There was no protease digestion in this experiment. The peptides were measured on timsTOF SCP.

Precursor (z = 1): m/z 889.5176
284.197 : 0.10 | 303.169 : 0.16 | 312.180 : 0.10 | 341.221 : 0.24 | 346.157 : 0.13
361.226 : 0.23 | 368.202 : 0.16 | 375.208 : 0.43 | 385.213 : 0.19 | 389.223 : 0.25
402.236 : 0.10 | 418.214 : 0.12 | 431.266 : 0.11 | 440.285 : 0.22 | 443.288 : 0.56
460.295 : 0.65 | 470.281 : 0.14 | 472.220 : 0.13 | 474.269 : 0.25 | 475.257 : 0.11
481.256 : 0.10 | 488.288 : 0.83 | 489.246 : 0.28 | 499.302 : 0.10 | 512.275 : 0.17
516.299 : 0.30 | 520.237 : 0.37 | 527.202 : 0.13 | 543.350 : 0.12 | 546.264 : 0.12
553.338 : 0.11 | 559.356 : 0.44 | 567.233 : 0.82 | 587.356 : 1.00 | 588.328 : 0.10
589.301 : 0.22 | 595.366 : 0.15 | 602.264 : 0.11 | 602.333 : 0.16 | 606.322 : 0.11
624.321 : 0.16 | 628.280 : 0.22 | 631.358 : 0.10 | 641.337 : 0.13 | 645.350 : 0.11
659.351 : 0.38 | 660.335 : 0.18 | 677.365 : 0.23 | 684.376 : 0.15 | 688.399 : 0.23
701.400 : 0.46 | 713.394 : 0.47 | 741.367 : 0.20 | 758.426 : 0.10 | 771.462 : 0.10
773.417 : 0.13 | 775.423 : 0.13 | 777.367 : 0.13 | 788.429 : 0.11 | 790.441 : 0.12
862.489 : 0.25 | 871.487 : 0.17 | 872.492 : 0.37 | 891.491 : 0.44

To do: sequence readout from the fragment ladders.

The precursor ion (m/z 889.5176, charge 1+) has a neutral mass of 888.510 Da.

y series, reading in from the C-terminus, initial value water plus a proton (19.018):
y? 303.169: +284.151 = a gap that fits Q + R (order open)
y? 402.236: +99.067 = V
y? 606.322: +204.086 = a gap that fits F + G (order open)
y? 677.365: +71.043 = A
y? 790.441: +113.076 = L/I
Remainder from the last y ion to MH+: 99.08 = V

The b ladder begins at 1.007 (a proton) and is read from the N-terminus:
b? 284.197: +283.190 = a stretch of undetermined residues
b? 341.221: +57.024 = G
b? 488.288: +147.067 = F
b? 587.356: +99.068 = V
b? 701.400: +114.044 = N
b? 758.426: +57.026 = G
Step from the last b ion to MH+ less water: 113.08 = L/I

Matched to VLAGFVNGL, 888.507 Da calc. The masses do not tell L from I, so that choice is not read from the ladders.

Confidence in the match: 99%
Fragment ions: 284.197 -> b3, 303.169 -> y3, 341.221 -> b4, 375.208 -> int(AGFV), 385.213 -> y4-NH3, 389.223 -> int(LAGF), 402.236 -> y4, 418.214 -> int(GFVN), 460.295 -> a5, 470.281 -> b5-H2O, 488.288 -> b5, 559.356 -> a6, 587.356 -> b6, 589.301 -> y6-NH3, 606.322 -> y6, 660.335 -> y7-NH3, 677.365 -> y7, 684.376 -> b7-NH3, 701.400 -> b7, 758.426 -> b8, 773.417 -> y8-NH3, 790.441 -> y8, 872.492 -> precursor-NH3